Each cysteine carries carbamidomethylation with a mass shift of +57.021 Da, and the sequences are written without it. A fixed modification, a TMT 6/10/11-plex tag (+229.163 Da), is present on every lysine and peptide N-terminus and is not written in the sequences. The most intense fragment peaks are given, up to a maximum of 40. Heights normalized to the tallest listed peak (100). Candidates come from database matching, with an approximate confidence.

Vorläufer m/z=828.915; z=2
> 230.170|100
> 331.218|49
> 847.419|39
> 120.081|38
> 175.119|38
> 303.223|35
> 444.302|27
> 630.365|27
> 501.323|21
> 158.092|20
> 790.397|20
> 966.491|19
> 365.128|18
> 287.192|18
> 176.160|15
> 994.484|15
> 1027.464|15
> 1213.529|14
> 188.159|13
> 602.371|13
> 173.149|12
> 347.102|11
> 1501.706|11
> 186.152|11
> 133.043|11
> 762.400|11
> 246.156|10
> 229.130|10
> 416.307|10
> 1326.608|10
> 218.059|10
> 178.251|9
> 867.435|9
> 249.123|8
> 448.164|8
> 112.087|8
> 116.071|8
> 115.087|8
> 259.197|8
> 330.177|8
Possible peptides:
1. TLGECGFTSQTAR, 0.99
Modified residues: only the fixed ones; Theoretical neutral mass: 1655.8140 Da; From protein: Elongin-B (ELOB, Q15370); Taxon: Homo sapiens
Fragment ions: 175.119 -> y1 | 246.156 -> y2 | 867.435 -> y8 | 1027.464 -> y9 | 1213.529 -> y11 | 1326.608 -> y12 | 331.218 -> b1 | 444.302 -> b2 | 501.323 -> b3 | 630.365 -> b4 | 790.397 -> b5 | 847.419 -> b6 | 994.484 -> b7 | 158.092 -> y1-NH3 | 229.130 -> y2-NH3 | 330.177 -> y3-NH3 | 303.223 -> a1 | 416.307 -> a2 | 602.371 -> a4 | 762.400 -> a5 | 966.491 -> a7 | 218.059 -> int. CG | 249.123 -> int. FT | 347.102 -> int. GEC | 365.128 -> int. CGF | 112.087 -> R-NH3 immonium | 120.081 -> F immonium | 133.043 -> C(cam) immonium | 230.170 -> intact tag

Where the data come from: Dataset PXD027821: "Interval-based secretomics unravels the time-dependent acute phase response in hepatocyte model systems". The biological source of the sample is Homo sapiens. Experimental condition: material: secretome (cell culture supernatant). Proteins were proteolysed with trypsin. The spectra were recorded on Q Exactive.